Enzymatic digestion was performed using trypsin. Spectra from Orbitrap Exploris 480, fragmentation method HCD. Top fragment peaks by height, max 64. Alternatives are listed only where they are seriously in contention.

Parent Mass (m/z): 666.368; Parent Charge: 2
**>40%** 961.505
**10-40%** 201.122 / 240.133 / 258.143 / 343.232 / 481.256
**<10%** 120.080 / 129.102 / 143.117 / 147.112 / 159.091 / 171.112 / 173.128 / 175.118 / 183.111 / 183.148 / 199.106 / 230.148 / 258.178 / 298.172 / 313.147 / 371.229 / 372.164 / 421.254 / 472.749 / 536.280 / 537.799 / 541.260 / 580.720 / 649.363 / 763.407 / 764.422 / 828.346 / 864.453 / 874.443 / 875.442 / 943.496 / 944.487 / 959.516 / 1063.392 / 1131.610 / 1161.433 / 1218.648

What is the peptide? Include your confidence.
ISGLPTNIDFVR (confidence 99%)

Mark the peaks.
961.505: y8; 240.133: b3-H2O; 258.143: b3; 481.256: y8²⁺; 343.232: a4; 201.122: b2; 864.453: y7; 1131.610: y10; 143.117: int GL-CO; 1218.648: y11; 763.407: y6; 421.254: y3; 175.118: y1; 173.128: a2; 536.280: y4; 944.487: y8-NH3; 230.148: a3; 371.229: b4; 171.112: int GL; 943.496: y8-H2O; 199.106: int PT; 649.363: y5; 120.080: Imm-F; 183.111: b2-H2O; 313.147: int PTN; 537.799: y9²⁺; 541.260: int PTNID

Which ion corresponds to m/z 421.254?
It is y3 at m/z 421.254: the last 3 residues (FVR), charge 1+.